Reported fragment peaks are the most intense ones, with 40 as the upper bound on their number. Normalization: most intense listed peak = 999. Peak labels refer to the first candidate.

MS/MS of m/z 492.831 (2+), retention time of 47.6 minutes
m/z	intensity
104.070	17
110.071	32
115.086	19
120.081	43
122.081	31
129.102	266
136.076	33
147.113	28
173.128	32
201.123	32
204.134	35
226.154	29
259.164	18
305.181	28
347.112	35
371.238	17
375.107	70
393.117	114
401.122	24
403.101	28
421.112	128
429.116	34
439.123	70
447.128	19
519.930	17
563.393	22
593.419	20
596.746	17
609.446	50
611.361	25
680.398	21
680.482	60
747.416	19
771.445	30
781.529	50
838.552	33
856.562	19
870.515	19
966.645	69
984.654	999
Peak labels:
147.11  y1
204.13  y2
305.18  y3
609.45  b5
680.48  b6
781.53  b7
838.55  b8
129.10  y1-H2O
984.65  p
ID: RLLLIATGK - strong
Modified residues: none
Bond coverage: 4 of 8
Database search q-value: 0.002
Protein: Anillin (ANLN, Q9NQW6)
Protein positions: 761-769
Neutral mass: 983.647 Da

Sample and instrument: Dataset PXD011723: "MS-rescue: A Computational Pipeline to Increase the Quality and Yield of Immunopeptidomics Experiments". The analysed material came from Homo sapiens. Take into account that no protease digestion was applied to these peptides. Acquired on Orbitrap Fusion Lumos.